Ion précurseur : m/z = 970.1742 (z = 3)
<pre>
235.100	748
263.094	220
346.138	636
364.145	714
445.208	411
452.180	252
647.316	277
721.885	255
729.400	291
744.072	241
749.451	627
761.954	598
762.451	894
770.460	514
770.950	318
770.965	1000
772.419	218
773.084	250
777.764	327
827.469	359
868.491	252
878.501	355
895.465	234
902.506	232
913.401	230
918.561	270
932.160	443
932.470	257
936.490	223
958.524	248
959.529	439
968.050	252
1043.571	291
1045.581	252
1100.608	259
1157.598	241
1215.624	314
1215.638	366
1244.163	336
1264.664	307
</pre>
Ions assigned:
762.451,y(6)
918.561,y(7) +R
770.460,y(13)++
364.145,b(3) +DFT
761.954,y(13)-NH3++
958.524,y(16)-NH3++
1043.571,y(18)-NH3++
1100.608,y(19)-NH3++
1157.598,y(20)-NH3++
1264.664,y(22)-NH3++
346.138,b(3)-H2O
445.208,b(4)-H2O
Candidate sequences:
- DFTVDNNGLYTEPRPIGTRYLTRPL | 60%
Measured neutral mass: 2907.501 Da

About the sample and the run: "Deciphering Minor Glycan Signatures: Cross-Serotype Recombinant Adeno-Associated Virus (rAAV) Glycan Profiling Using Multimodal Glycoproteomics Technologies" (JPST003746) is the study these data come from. rAAV preparations enriched with Urtica dioica lectin at protein level, optionally Asp-N digested and glycopeptides re-enriched with UDA; LC-MS/MS on timsTOF fleX for glycopeptide identification. Conditions of this sample: organism: adeno-associated virus (recombinant vector); material: purified recombinant AAV vector preparation. Digested with Asp-N. Mass spectrometer used: timsTOF fleX MALDI-2.